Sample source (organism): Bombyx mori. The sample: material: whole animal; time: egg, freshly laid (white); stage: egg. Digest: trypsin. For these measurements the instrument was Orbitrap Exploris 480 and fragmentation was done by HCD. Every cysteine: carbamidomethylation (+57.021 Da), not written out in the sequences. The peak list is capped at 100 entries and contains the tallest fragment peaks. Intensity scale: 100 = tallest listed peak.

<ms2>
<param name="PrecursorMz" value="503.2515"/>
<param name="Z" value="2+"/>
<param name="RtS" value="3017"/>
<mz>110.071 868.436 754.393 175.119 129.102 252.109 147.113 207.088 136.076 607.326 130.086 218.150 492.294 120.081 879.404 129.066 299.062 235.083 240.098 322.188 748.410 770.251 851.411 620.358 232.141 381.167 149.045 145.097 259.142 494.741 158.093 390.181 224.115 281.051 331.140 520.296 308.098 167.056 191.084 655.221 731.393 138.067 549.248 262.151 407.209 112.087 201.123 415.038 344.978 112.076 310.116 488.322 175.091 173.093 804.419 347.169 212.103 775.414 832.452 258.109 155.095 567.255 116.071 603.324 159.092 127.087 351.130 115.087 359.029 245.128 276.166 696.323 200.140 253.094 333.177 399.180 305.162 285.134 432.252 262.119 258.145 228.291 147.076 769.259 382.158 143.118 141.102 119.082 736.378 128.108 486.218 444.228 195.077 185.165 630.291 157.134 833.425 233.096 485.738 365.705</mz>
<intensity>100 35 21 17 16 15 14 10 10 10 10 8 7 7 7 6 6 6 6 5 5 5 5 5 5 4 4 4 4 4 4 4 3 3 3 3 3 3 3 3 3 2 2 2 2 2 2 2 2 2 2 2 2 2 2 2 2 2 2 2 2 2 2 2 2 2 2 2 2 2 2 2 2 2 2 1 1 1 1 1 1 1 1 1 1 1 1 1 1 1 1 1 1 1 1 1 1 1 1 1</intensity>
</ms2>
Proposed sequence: HNFSIMTR
Estimated confidence: 0.99
PTMs: none; Elemental formula: C43H68N14O12S; Matched intensity: 52%; Bonds covered: 7 of 7; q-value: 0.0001; Source protein: Protein Mo25 (A0A8R2MAX9); Position in protein: 238-245; Species: Bombyx mori; Precursor neutral mass: 1004.488 Da
Peak annotations:
- 110.07: H immonium
- 868.44: y7
- 754.39: y6
- 175.12: y1
- 252.11: b2
- 607.33: y5
- 120.08: F immonium
- 235.08: b2-NH3
- 851.41: y7-NH3
- 381.17: b3-H2O
- 259.14: y2-NH3
- 494.74: precursor-NH3^2
- 158.09: y1-NH3
- 390.18: y3-NH3
- 224.12: a2
- 520.30: y4
- 407.21: y3
- 112.09: R-NH3 immonium
- 201.12: internal-SI
- 276.17: y2
- 399.18: b3
- 262.12: internal-NF
- 736.38: y6-H2O
- 233.10: internal-MT